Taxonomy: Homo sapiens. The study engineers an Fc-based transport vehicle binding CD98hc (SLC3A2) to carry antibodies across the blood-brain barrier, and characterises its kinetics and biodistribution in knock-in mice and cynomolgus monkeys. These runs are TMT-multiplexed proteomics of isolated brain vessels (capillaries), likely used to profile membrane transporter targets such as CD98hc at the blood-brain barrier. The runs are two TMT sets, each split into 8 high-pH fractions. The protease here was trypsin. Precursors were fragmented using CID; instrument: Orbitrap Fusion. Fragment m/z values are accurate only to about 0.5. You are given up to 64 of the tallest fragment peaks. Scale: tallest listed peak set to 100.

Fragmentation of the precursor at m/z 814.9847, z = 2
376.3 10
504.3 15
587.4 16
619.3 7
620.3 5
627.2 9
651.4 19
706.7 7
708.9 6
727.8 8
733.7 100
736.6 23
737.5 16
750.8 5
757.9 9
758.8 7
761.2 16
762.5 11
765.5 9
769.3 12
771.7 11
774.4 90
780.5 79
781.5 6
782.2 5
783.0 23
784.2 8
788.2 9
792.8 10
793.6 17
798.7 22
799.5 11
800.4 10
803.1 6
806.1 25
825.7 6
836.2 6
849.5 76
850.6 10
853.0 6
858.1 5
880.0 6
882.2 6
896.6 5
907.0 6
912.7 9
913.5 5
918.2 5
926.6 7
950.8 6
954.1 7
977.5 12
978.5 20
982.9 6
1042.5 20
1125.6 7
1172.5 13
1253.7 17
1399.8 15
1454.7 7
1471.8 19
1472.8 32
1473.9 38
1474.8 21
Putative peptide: [TMT6plex]-K[TMT6plex]FDEFQK[TMT6plex], probability 0.95
PTMs: a TMT 6/10/11-plex tag on the N-terminus, a TMT 6/10/11-plex tag on K1 and a TMT 6/10/11-plex tag on K7
Chemical formula: C68[13C]12H124N13[15N]3O19
Theoretical neutral mass: 1627.9542 Da
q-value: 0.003
Protein match: Spectrin alpha chain, erythrocytic 1 (SPTA1, P02549)
Protein positions: 1119-1125
Protein's organism: Homo sapiens
Measured neutral mass: 1627.955 Da
Order not fixed by the main ion series: F2-D3
Peak assignments: y1 376.3; y2 504.3; b1 587.4; y3 651.4; y4 780.5; y4 M+1 781.5; parent-H2O^2 806.1; b3 849.5; b3 M+1 850.6; b4 978.5; y6 1042.5; b5 1125.6; b6 1253.7